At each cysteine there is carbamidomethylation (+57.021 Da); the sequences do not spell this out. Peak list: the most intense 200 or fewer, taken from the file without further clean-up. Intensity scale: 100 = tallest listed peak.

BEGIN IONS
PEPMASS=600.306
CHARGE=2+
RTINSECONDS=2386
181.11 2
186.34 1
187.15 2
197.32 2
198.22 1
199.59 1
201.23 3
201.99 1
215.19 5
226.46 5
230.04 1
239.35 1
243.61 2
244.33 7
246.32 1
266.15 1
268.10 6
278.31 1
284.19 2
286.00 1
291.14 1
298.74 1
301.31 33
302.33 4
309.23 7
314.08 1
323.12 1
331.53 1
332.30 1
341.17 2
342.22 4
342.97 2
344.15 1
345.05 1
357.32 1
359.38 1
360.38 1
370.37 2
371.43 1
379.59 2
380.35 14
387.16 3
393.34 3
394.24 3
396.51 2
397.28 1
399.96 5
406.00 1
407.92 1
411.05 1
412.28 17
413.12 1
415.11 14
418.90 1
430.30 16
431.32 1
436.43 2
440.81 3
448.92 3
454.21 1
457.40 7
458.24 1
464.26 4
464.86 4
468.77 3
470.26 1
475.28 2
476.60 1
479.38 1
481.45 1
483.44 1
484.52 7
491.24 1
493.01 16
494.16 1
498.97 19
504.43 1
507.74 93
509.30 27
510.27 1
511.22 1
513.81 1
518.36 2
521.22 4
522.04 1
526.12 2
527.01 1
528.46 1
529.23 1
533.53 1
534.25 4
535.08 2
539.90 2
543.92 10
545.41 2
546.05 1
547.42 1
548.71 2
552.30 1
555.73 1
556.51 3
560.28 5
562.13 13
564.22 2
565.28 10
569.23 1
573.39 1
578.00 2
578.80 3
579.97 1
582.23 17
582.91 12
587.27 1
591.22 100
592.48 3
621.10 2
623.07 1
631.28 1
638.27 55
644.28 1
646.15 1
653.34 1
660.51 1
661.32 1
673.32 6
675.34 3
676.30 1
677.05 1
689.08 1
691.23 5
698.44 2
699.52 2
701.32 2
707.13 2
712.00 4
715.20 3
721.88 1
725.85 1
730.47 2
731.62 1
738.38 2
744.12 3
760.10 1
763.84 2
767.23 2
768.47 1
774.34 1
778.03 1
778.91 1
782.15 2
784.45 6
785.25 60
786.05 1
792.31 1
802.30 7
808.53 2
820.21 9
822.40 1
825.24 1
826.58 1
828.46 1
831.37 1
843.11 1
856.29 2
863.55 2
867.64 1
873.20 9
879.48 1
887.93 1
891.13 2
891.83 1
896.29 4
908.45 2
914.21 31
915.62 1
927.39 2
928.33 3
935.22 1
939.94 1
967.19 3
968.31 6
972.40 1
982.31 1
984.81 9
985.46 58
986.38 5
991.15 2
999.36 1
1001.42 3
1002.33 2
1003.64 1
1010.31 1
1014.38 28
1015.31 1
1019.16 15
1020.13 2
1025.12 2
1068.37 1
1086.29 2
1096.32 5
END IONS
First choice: LTAEFEEAQR[Label:13C(6)] (0.99)
Intensity explained: 48%
Organism: Mus musculus
Measured neutral mass: 1198.597 Da
Residues the ladder does not order: none
Marked peaks:
mz,ion
181.11,y1
215.19,b2
268.10,b3-H2O
309.23,y2
380.35,y3
387.16,a4
415.11,b4
493.01,y8²⁺
509.30,y4
510.27,y4 M+1
543.92,y9²⁺
562.13,b5
591.22,precursor-H2O²⁺
638.27,y5
673.32,b6-H2O
691.23,b6
767.23,y6-H2O
785.25,y6
802.30,b7-H2O
820.21,b7
873.20,b8-H2O
896.29,y7-H2O
914.21,y7
968.31,y8-NH3
985.46,y8
986.38,y8 M+1
1001.42,b9-H2O
1002.33,b9-H2O M+1
1019.16,b9
1020.13,b9 M+1
1086.29,y9

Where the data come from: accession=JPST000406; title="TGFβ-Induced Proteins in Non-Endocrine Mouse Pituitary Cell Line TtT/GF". Sample organism: Mus musculus. Sample details: strain: TtT/GF; material: cultured cells; silac mix: vehicle (light) and SB431542 TGFβ receptor I inhibitor (heavy); fraction: fraction 2. enzyme=trypsin. MS used: LTQ Orbitrap. Fragment masses are of low resolution, good to about 0.5 m/z.